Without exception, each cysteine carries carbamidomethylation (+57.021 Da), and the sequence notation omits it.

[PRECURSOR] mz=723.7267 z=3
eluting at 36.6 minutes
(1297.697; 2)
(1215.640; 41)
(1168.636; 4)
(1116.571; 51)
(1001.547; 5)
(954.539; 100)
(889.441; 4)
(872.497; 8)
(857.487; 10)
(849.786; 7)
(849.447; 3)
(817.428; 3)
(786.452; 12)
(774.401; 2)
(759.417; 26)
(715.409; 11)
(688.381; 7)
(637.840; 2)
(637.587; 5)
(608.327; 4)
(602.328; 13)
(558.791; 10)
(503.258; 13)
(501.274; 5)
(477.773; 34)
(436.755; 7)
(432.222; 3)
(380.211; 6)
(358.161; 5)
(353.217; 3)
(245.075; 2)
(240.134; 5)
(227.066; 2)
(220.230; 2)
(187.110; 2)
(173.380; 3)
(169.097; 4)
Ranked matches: {"ARPSYLAIEDVPAALVAQER": 0.99}
Chemical formula: C96H157N27O30; Theoretical neutral mass: 2168.1590 Da; Matched intensity: 92%; Cleavages seen: 12 of 19; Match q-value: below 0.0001; From protein: Elongation factor Ts (tsf, A0A0D8FVW0); Residues: 180-199; Precursor neutral mass: 2168.158 Da; Residues the ladder does not order: A1-L6, Q18-R20
Assigned peaks: 432.222 = y3; 503.258 = y4; 602.328 = y5; 715.409 = y6; 786.452 = y7; 857.487 = y8; 954.539 = y9; 477.773 = y9²⁺; 1168.636 = y11; 688.381 = b6; 759.417 = b7; 380.211 = b7²⁺; 872.497 = b8; 436.755 = b8²⁺; 1001.547 = b9; 501.274 = b9²⁺; 1116.571 = b10; 558.791 = b10²⁺; 1215.640 = b11; 608.327 = b11²⁺; 169.097 = internal PA; 227.066 = internal ED-H2O; 240.134 = internal PAA; 245.075 = internal ED; 353.217 = internal PAAL; 358.161 = internal IED

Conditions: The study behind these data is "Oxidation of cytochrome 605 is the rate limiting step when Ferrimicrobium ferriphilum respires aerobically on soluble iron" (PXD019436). Source species: Ferrimicrobium acidiphilum DSM 19497. Sample conditions: strain: DSM 19497; material: cells. The protease here was trypsin. The peptide ions were fragmented by HCD; the mass spectrometer was Orbitrap Fusion.